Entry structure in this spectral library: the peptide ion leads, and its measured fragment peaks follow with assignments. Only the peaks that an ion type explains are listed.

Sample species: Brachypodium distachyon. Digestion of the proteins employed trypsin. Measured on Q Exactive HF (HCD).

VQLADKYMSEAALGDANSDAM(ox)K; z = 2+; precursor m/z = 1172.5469
BEGIN PEAKS
• 129.102 = 28 (y1-H2O+)
• 147.113 = 9 (y1+)
• 211.108 = 16 (b2-NH3+)
• 228.134 = 100 (b2+)
• 230.150 = 8 (y2-CH4SO+)
• 244.129 = 10 (internal DK)
• 276.138 = 7 (y2-H2O+)
• 294.148 = 28 (y2+)
• 301.187 = 17 (y3-CH4SO+)
• 341.218 = 46 (b3+)
• 365.185 = 36 (y3+)
• 412.254 = 19 (b4+)
• 416.213 = 7 (y4-CH4SO+)
• 480.211 = 12 (y4+)
• 503.245 = 8 (y5-CH4SO+)
• 527.284 = 22 (b5+)
• 567.245 = 15 (y5+)
• 617.286 = 8 (y6-CH4SO+)
• 655.374 = 16 (b6+)
• 681.282 = 12 (y6+)
• 688.325 = 22 (y7-CH4SO+)
• 752.325 = 35 (y7+)
• 800.429 = 16 (b7-H2O+)
• 818.441 = 38 (b7+)
• 860.375 = 25 (y9-CH4SO+)
• 867.353 = 8 (y8+)
• 924.373 = 42 (y9+)
• 949.484 = 29 (b8+)
• 973.462 = 16 (y10-CH4SO+)
• 1036.500 = 9 (b9+)
• 1037.459 = 25 (y10+)
• 1044.492 = 14 (y11-CH4SO+)
• 1108.491 = 18 (y11+)
• 1115.525 = 14 (y12-CH4SO+)
• 1140.549 = 38 (precursor-CH4SO++)
• 1163.527 = 7 (precursor-H2O++)
• 1165.544 = 15 (b10+)
• 1179.533 = 17 (y12+)
• 1236.599 = 11 (b11+)
• 1307.620 = 15 (b12+)
• 1331.606 = 19 (y14-CH4SO+)
• 1395.608 = 21 (y14+)
• 1420.717 = 15 (b13+)
• 1526.650 = 20 (y15+)
• 1592.775 = 15 (b15+)
• 1625.707 = 16 (y16-CH4SO+)
• 1689.713 = 22 (y16+)
END PEAKS
Certainty: 99%

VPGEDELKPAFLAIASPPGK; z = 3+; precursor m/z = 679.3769
BEGIN PEAKS
• 120.081 = 19 (immonium F)
• 129.102 = 45 (y1-H2O+)
• 130.087 = 10 (y1-NH3+)
• 141.103 = 12 (internal PA-CO)
• 147.113 = 13 (y1+)
• 155.082 = 8 (internal PG)
• 157.133 = 8 (internal LA-CO)
• 169.097 = 18 (internal PA)
• 169.134 = 19 (a2+)
• 185.093 = 8 (internal SP)
• 185.129 = 7 (internal LA)
• 197.129 = 15 (b2+)
• 245.076 = 5 (internal ED)
• 261.158 = 6 (internal FL)
• 270.146 = 12 (y6-NH3++)
• 284.124 = 13 (internal PGE)
• 301.188 = 17 (y3+)
• 316.165 = 20 (internal PAF)
• 380.230 = 9 (y4-H2O+)
• 398.240 = 100 (y4+)
• 399.152 = 17 (internal PGED)
• 429.252 = 9 (internal PAFL)
• 444.258 = 5 (internal KPAF)
• 485.273 = 29 (y5+)
• 500.289 = 9 (internal PAFLA)
• 528.194 = 9 (internal PGEDE)
• 556.309 = 30 (y6+)
• 669.394 = 27 (y7+)
• 853.520 = 10 (y9+)
• 868.439 = 6 (b8+)
• 920.491 = 7 (y18++)
• 1000.586 = 8 (y10+)
• 1168.673 = 16 (y12+)
END PEAKS
Certainty: 99%

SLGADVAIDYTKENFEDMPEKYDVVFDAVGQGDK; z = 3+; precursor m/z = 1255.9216
BEGIN PEAKS
• 129.102 = 40 (y1-H2O+)
• 130.087 = 15 (y1-NH3+)
• 147.112 = 20 (y1+)
• 173.129 = 77 (a2+)
• 201.124 = 40 (b2+)
• 244.092 = 19 (internal EN)
• 258.145 = 55 (b3+)
• 286.140 = 16 (internal ADV)
• 319.161 = 33 (y3+)
• 329.182 = 20 (b4+)
• 355.199 = 30 (internal PEK)
• 357.177 = 17 (internal LGAD)
• 426.200 = 40 (b5-H2O+)
• 444.207 = 43 (b5+)
• 504.240 = 100 (y5+)
• 515.285 = 26 (a6+)
• 525.268 = 35 (b6-H2O+)
• 543.277 = 32 (b6+)
• 596.304 = 44 (b7-H2O+)
• 603.309 = 33 (y6+)
• 614.315 = 35 (b7+)
• 674.346 = 84 (y7+)
• 709.390 = 14 (b8-H2O+)
• 789.374 = 31 (y8+)
• 842.422 = 13 (b9+)
• 883.937 = 38 (y16++)
• 936.443 = 49 (y9+)
• 949.458 = 39 (y17++)
• 1035.507 = 46 (y10+)
• 1134.583 = 35 (y11+)
• 1249.616 = 31 (y12+)
• 1250.588 = 30 (b22-NH3++)
• 1412.680 = 37 (y13+)
• 1520.165 = 23 (y26++)
• 1540.744 = 15 (y14+)
• 1576.696 = 20 (y27++)
• 1603.706 = 14 (y28-NH3++)
• 1612.225 = 26 (y28++)
• 1766.880 = 30 (y16+)
• 1868.837 = 21 (b17+)
• 1897.870 = 22 (y17+)
END PEAKS
Certainty: 99%